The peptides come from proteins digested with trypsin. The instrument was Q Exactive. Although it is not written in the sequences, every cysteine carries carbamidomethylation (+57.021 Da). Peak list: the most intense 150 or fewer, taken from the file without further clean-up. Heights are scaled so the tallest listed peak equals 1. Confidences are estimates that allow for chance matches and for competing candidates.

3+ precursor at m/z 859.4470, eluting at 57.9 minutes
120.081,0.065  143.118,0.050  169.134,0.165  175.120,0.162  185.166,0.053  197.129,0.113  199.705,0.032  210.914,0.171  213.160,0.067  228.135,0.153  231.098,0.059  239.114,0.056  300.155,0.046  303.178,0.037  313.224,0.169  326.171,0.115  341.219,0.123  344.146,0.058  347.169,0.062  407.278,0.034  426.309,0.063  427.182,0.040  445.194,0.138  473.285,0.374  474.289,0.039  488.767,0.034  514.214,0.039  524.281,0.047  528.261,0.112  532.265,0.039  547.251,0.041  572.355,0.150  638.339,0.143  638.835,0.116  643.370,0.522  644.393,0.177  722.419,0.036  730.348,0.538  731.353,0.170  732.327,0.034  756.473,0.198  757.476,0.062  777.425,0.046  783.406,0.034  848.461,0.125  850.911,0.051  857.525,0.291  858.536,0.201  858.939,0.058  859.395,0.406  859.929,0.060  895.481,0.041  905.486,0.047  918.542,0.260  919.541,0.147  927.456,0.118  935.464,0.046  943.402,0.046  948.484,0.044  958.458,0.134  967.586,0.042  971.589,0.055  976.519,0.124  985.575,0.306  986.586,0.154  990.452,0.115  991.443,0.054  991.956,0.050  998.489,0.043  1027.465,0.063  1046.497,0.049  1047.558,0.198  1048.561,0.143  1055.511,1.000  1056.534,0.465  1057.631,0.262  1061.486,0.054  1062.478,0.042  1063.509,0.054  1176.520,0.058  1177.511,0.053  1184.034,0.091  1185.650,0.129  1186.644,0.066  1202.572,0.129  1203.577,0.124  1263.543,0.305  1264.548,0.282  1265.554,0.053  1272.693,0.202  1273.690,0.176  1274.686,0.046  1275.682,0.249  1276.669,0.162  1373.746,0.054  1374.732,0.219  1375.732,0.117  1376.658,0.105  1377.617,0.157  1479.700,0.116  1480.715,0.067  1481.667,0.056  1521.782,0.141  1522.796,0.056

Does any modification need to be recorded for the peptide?
The answer is no.

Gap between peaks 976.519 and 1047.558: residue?
A gap of 71.039 fits alanine (A), residue mass 71.037.

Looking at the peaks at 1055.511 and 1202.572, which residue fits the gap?
It works out to 147.061, which fits phenylalanine (F) (residue mass 147.068).

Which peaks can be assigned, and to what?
{"175.12": "y1 +R", "730.35": "y7", "958.46": "y9 +VE", "1055.51": "y10 +P", "528.26": "y10(2+)", "1202.57": "y11 +F", "213.16": "b2 +VL", "341.22": "b3 +Q", "777.43": "b7", "848.46": "b8 +A", "905.49": "b9 +G", "976.52": "b10 +A", "488.77": "b10(2+)", "1047.56": "b11 +A", "524.28": "b11(2+)", "1275.68": "b13 +ID", "638.34": "b13(2+)", "1374.73": "b14 +V", "948.48": "y19-NH3(2+)", "185.17": "a2", "313.22": "a3", "300.16": "internal-AID", "326.17": "internal-PVE", "120.08": "Imm-F", "638.84": "b13(2+) 13C", "731.35": "y7 13C", "1048.56": "b11 13C", "1203.58": "y11 13C", "1375.73": "b14 13C"}

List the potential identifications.
* VLQEGHLAGAAIDVFPVEPASNGER, very high

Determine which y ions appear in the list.
y1, y7, y9, y10 and y11.

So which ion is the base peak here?
The peak at m/z 1055.511 is y10: the last 10 residues (PVEPASNGER), charge 1+.

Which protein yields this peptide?
D-3-phosphoglycerate dehydrogenase (serA-2, Q577L4), residues 253 to 277.

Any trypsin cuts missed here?
No site was missed.